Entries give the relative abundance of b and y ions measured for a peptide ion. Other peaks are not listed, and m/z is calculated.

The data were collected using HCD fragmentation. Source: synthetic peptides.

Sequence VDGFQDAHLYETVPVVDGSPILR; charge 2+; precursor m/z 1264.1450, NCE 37
175.119 : 0.17 (y1); 215.103 : 0.02 (b2); 272.124 : 0.08 (b3); 288.203 : 0.04 (y2); 419.193 : 0.03 (b4)
498.340 : 0.11 (y4); 547.251 : 0.04 (b5); 642.393 : 1.00 (y6); 662.278 : 0.06 (b6); 733.315 : 0.07 (b7)
757.420 : 0.11 (y7); 856.489 : 0.06 (y8); 870.374 : 0.30 (b8); 983.458 : 0.15 (b9); 1052.610 : 0.73 (y10)
1146.521 : 0.07 (b10); 1151.678 : 0.13 (y11); 1252.726 : 0.16 (y12); 1275.564 : 0.04 (b11); 1376.612 : 0.03 (b12)
1381.769 : 0.16 (y13); 1544.832 : 0.33 (y14); 1657.916 : 0.20 (y15); 1794.975 : 0.05 (y16); 1866.012 : 0.02 (y17)

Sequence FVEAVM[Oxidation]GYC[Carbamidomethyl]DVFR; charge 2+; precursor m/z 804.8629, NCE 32
175.119 : 0.13 (y1); 247.144 : 0.62 (b2); 322.187 : 0.14 (y2); 376.187 : 0.36 (b3); 421.256 : 0.21 (y3)
447.224 : 0.35 (b4); 532.220 : 0.11 (y8++); 536.283 : 0.10 (y4); 546.292 : 0.06 (b5); 581.755 : 0.05 (y9++)
693.328 : 0.01 (b6); 696.313 : 0.27 (y5); 859.377 : 0.18 (y6); 916.398 : 1.00 (y7); 1063.434 : 0.67 (y8)
1162.502 : 0.26 (y9); 1233.539 : 0.22 (y10); 1362.582 : 0.18 (y11)

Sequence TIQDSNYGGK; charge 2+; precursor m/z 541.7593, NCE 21
147.113 : 0.01 (y1); 204.134 : 0.01 (y2); 215.139 : 0.44 (b2); 261.156 : 0.03 (y3); 343.198 : 0.10 (b3)
424.219 : 0.01 (y4); 434.693 : 0.48 (y8++); 458.225 : 0.02 (b4); 491.235 : 0.05 (y9++); 538.262 : 0.02 (y5)
625.294 : 0.06 (y6); 740.321 : 0.24 (y7); 822.363 : 0.01 (b7); 868.380 : 1.00 (y8)

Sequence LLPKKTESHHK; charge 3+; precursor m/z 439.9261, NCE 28
147.113 : 0.13 (y1); 227.175 : 0.11 (b2); 546.301 : 1.00 (y9++); 602.844 : 0.04 (y10++); 866.448 : 0.07 (y7)

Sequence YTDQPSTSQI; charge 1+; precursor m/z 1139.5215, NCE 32
260.160 : 0.06 (y2); 265.118 : 0.19 (b2); 347.193 : 0.05 (y3); 380.145 : 0.09 (b3); 448.240 : 0.03 (y4)
508.204 : 0.19 (b4); 535.272 : 0.03 (y5); 605.257 : 0.04 (b5); 632.325 : 1.00 (y6); 692.289 : 0.04 (b6)
760.384 : 0.03 (y7); 793.336 : 0.04 (b7); 880.368 : 0.05 (b8); 1008.427 : 0.03 (b9)

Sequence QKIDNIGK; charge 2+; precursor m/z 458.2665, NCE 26
147.113 : 0.92 (y1); 204.134 : 0.75 (y2); 317.218 : 0.23 (y3); 599.315 : 0.74 (b5); 712.399 : 1.00 (b6)
769.420 : 0.85 (b7)